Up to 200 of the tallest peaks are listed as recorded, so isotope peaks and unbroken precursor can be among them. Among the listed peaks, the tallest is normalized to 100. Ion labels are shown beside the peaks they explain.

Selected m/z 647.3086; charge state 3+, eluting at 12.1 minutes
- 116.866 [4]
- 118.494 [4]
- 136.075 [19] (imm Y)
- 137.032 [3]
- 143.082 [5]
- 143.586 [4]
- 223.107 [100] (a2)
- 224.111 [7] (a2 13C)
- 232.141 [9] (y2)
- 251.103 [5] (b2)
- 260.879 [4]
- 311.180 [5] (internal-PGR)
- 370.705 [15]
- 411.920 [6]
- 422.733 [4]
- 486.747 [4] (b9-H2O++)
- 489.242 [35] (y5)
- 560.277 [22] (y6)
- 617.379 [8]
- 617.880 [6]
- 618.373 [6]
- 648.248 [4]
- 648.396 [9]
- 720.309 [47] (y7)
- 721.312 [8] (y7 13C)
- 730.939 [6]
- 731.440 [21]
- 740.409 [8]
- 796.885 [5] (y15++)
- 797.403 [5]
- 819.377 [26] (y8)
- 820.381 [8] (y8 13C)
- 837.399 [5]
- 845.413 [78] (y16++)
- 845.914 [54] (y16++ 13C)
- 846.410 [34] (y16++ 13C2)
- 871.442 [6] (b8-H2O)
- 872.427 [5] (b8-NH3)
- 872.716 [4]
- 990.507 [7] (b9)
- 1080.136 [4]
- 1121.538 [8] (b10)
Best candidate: SYPGRLTNTMVC(+57.02)AGAEGR (confidence 90%)
PTMs: carbamidomethylation on C12 | Formula: C79H130N26O27S2 | Precursor mass error: -0.0 ppm | Protein match: Kallikrein-15 (KLK15, Q9H2R5) | Taxon: Homo sapiens | Residues the ladder does not order: S1-Y2, G4-T9, G14-E16, G17-R18

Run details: Species: Homo sapiens. Development of a multiplex selected reaction monitoring assay for 15 human tissue kallikreins using synthetic heavy-labeled peptides. Performance was tested on several mass spectrometers and on seminal plasma, sweat and cervico-vaginal fluid. The digesting enzyme was trypsin. Fragmented by HCD.